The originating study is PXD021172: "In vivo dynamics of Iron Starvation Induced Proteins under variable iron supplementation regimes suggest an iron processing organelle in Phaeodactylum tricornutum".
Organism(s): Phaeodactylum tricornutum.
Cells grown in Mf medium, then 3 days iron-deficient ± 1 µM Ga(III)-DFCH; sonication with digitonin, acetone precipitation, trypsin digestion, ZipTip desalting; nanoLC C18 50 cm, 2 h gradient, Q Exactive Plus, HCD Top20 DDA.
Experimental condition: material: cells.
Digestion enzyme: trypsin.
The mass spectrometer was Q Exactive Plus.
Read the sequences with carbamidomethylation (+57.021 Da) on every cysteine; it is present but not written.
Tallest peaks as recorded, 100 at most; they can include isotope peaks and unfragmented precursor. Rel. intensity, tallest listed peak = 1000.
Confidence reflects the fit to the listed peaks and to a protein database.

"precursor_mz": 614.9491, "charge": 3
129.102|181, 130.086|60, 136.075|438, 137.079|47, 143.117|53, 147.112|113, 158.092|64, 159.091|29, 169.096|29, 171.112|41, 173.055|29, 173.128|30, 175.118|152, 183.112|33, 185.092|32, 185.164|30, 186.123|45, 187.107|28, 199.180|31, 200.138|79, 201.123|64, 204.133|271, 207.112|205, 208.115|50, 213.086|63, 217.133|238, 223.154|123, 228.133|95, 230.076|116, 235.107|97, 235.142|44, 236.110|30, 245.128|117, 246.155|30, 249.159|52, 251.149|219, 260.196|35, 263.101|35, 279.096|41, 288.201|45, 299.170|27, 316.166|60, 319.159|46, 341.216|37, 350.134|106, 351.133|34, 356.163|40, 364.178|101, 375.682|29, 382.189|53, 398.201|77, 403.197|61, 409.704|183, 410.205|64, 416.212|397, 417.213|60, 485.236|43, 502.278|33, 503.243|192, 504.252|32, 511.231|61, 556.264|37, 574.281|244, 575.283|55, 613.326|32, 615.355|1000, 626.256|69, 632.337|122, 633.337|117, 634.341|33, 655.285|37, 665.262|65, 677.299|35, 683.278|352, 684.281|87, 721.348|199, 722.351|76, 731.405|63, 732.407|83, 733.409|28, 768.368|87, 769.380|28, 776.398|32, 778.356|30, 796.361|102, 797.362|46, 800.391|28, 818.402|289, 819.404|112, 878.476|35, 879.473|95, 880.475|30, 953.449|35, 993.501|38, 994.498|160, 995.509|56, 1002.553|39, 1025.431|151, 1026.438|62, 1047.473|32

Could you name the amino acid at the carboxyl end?
Residue: lysine (K).

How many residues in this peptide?
Its length is 18 residues.

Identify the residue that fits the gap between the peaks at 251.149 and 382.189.
Subtraction gives 131.040, which matches the residue mass of methionine (M) (131.040).

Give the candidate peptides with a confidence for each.
1. HLMEDGLGGDPFASPDGK [99%]

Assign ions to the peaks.
129.102 y1-H2O, 130.086 y1-NH3, 143.117 GL-CO internal, 147.112 y1, 171.112 GL internal, 173.055 DG internal, 185.092 SP internal, 186.123 y2-H2O, 187.107 y2-NH3, 204.133 y2, 213.086 DP internal, 217.133 PF-CO internal, 223.154 a2, 228.133 GLG internal, 230.076 GGD internal, 245.128 PF internal, 251.149 b2, 316.166 PFA internal, 319.159 y3, 364.178 b3-H2O, 382.189 b3, 398.201 y4-H2O, 403.197 PFAS internal, 409.704 y8++, 410.205 y8++ iso1, 416.212 y4, 417.213 y4 iso1, 485.236 y5-H2O, 503.243 y5, 511.231 b4, 574.281 y6, 575.283 y6 iso1, 626.256 b5, 655.285 a6, 665.262 b6-H2O, 683.278 b6, 684.281 b6 iso1, 721.348 y7, 722.351 y7 iso1, 768.368 a7, 778.356 b7-H2O, 796.361 b7, 797.362 b7 iso1, 800.391 y8-H2O, 818.402 y8, 819.404 y8 iso1, 1025.431 b10, 1026.438 b10 iso1, 1047.473 y11
Another precursor seems to contribute: AYDFVSQELR, 2+, precursor 614.30. Ions: 175.118 y1, 235.107 b2, 288.201 y2, 350.134 b3, 632.337 y5, 731.405 y6, 993.501 y8